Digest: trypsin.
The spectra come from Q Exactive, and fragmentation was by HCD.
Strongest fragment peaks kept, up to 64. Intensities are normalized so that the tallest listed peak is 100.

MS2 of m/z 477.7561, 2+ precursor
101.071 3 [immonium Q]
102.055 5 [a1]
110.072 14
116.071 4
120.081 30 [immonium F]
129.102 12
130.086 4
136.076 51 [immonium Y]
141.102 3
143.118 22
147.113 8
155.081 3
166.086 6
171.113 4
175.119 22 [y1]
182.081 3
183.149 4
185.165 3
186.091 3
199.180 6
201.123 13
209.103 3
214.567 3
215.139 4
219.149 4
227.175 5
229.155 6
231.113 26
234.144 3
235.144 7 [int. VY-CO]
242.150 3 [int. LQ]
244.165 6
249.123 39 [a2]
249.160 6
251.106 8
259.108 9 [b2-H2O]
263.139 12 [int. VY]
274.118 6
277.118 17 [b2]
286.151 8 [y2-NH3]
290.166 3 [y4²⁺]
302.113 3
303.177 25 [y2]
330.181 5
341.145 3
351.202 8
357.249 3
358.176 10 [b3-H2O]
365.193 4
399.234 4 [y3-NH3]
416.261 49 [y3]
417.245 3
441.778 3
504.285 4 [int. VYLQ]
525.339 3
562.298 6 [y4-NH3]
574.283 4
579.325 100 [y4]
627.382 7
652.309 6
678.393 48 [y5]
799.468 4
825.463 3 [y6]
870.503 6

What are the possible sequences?
* EFVYLQR	99%

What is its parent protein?
Peptidoglycan D,D-transpeptidase FtsI (ftsI_1, A0A129GGN6), residues 116 to 122; number of other genes with the same peptide: 1.

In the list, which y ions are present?
y1, y2, y3, y4, y5 and y6.

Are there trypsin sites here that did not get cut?
No, none.

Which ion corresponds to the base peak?
The signal at m/z 579.325 corresponds to y4, namely the last 4 residues (YLQR), charge 1+.